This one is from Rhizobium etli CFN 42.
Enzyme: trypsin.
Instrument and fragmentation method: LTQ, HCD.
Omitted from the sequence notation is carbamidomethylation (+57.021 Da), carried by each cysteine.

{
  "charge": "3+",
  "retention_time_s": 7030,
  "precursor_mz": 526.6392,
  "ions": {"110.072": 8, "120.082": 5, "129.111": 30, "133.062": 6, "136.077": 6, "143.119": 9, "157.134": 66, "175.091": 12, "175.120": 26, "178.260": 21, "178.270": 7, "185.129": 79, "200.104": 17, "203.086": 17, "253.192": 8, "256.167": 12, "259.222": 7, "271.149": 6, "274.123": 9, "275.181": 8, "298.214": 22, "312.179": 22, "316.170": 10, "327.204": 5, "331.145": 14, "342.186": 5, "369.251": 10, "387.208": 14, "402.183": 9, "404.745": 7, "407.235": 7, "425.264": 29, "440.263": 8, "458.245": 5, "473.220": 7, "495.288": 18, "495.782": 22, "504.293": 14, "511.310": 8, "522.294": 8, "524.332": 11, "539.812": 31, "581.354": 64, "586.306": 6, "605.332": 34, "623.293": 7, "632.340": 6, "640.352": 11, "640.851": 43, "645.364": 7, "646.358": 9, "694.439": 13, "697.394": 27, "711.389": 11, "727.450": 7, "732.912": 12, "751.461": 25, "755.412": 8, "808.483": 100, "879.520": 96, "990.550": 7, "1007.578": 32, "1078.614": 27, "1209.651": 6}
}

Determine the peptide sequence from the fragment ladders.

At charge 3+, a precursor m/z of 526.6392 gives a neutral mass of 1576.896 Da.

y ladder from the C-terminus, baseline water + proton = 19.018:
y1 175.120: +156.102 = R
y2 312.179: +137.059 = H
y3 425.264: +113.085 = L/I
y4 524.332: +99.068 = V
y5 581.354: +57.022 = G
y6 694.439: +113.085 = L/I
y7 751.461: +57.022 = G
y8 808.483: +57.022 = G
y9 879.520: +71.037 = A
y10 1007.578: +128.058 = Q
y11 1078.614: +71.036 = A
y12 1209.651: +131.037 = M
From the last y ion to the whole peptide (MH+): 368.25 = unidentified residues

b ladder as read from the N-terminus, with a proton (1.007) as the base:
b2 185.129: +184.122 = maybe A + L/I; order not shown
b3 298.214: +113.085 = L/I
b4 369.251: +71.037 = A

These singly charged ions give only part of the sequence: [gap 184.122]LAMAQAGGLGVLHR. I and L are not distinguished.

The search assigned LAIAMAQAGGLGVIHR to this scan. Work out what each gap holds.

Gap 184.122 -> LA (184.121)
The whole peptide comes to 1576.887 Da, against 1576.896 measured.

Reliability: very strong, 99%
Ion assignments: y1 at 175.120; y2 at 312.179; y3 at 425.264; y4 at 524.332; y5 at 581.354; y6 at 694.439; y7 at 751.461; y8 at 808.483; y8 2+ at 404.745; y9 at 879.520; y9 2+ at 440.263; y10 at 1007.578; y10 2+ at 504.293; y11 at 1078.614; y11 2+ at 539.812; y12 at 1209.651; y12 2+ at 605.332; y13 2+ at 640.851; y14 2+ at 697.394; y15 2+ at 732.912; b2 at 185.129; b3 at 298.214; b4 at 369.251; y10-NH3 at 990.550; y10-NH3 2+ at 495.782; y13-NH3 2+ at 632.340; a2 at 157.134; int AM-CO at 175.091; int AQ at 200.104; int AM at 203.086; int AIA at 256.167; int AMA at 274.123; int IAM at 316.170; int GLGV at 327.204; int MAQ at 331.145; int AIAM at 387.208; int AMAQ at 402.183; immonium H at 110.072